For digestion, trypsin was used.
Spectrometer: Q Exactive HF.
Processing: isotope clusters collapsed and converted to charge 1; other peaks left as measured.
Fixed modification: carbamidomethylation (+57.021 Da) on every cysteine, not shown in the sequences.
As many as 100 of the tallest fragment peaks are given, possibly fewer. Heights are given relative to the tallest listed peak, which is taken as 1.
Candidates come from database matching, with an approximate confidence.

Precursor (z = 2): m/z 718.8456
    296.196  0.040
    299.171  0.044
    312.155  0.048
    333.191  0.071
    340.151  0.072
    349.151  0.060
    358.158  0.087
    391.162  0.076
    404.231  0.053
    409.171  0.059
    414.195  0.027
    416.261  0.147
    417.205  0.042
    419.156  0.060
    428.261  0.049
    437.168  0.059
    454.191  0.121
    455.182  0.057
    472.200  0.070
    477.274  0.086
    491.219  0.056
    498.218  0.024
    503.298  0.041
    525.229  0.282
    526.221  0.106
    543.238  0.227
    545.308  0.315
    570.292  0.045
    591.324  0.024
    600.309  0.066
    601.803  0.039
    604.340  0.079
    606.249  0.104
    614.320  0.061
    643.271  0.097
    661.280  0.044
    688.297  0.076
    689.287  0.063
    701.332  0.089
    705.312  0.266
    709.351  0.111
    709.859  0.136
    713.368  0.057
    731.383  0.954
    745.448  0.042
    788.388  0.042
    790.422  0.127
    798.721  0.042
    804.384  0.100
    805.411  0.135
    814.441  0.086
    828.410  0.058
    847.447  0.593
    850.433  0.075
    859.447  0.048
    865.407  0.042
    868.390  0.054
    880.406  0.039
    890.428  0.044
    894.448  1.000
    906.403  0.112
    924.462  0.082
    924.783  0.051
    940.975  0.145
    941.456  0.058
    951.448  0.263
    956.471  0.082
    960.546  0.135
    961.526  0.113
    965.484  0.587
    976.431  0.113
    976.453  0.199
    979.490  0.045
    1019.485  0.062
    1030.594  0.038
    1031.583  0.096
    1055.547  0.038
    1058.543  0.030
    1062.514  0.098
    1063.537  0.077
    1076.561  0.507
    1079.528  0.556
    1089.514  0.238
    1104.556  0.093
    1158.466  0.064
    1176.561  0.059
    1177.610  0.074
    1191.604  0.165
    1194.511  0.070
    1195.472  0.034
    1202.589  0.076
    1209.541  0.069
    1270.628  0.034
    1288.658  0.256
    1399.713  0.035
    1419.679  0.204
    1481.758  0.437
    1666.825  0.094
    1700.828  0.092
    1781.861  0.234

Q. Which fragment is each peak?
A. y3 +QIR = 416.261 | y4 +E = 545.308 | y5 +W = 731.383 | y6 +Y = 894.448 | y7 +A = 965.484 | y8 +N = 1079.528 | b3 +EDL = 358.158 | b4 +N = 472.200 | b5 +A = 543.238 | y5-H2O = 713.368 | b3-H2O = 340.151 | b4-H2O = 454.191 | b4-NH3 = 455.182 | b5-H2O = 525.229 | b6-H2O = 688.297 | internal-LNA = 299.171 | internal-NAY = 349.151 | internal-DLNA = 414.195

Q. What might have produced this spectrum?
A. EDLNAYWEQIR (firm, 99%)

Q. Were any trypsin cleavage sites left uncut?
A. No missed cleavages.

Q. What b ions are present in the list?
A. b3, b4 and b5.